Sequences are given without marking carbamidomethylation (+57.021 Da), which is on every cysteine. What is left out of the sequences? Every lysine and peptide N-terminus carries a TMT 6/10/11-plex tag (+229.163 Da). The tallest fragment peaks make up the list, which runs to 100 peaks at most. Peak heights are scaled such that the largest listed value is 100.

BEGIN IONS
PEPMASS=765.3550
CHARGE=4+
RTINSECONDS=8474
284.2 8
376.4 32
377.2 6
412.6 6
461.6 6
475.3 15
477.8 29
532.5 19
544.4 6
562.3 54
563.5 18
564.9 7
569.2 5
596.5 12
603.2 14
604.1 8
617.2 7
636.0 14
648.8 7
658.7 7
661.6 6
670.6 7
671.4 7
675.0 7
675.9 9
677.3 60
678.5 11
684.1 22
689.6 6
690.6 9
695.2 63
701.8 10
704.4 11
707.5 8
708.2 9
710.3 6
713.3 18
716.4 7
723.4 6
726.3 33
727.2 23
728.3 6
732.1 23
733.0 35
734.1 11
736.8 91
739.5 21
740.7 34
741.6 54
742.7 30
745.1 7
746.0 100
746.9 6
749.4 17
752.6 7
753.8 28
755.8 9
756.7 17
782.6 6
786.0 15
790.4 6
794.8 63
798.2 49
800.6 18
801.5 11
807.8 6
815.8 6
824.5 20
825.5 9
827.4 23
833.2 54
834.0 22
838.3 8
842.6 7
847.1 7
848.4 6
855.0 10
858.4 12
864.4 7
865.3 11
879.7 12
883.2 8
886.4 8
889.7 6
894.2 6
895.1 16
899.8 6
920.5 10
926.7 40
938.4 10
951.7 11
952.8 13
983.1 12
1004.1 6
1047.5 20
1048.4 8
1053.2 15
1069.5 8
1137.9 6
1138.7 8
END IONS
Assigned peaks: 376.4 = y1, 562.3 = y2, 677.3 = y3, 824.5 = y4, 938.4 = y5, 684.1 = y9²⁺, 1053.2 = y15²⁺, 477.8 = b6²⁺, 952.8 = b14²⁺, 746.0 = b17³⁺, 794.8 = b18³⁺, 833.2 = b19³⁺, 544.4 = y2-H2O, 920.5 = y5-H2O, 1004.1 = y15-H3PO4²⁺, 798.2 = b12-H3PO4²⁺, 377.2 = y1 iso1, 678.5 = y3 iso1, 825.5 = y4 iso1
Proposed peptide: DLQRPDSEHAFS[Phospho]PDSENFDWK
Posterior probability: 0.95
Other contenders: none
Modified residues: phosphorylation on S12
Precursor mass error: -0.1 ppm
Intensity explained: 33%
Bonds covered: 8 of 20
From protein: Adenomatous polyposis coli protein (Apc, B2RUG9)
Protein positions: 2081-2101
Species: Mus musculus
Observed mass: 3057.391 Da
Order taken from the database: D1-D6, S7-S12, P13-D14, S15-E16

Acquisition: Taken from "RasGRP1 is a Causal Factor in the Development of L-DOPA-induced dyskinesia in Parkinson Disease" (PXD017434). Source organism: Mus musculus. Sample conditions: material: striatum; treatment: L-DOPA; extract: phosphopeptide enrichment (Fe-NTA). Proteins were cut into peptides with trypsin. Setup: Orbitrap Fusion, CID. Low-resolution MS/MS; allow 0.5 m/z on fragment masses.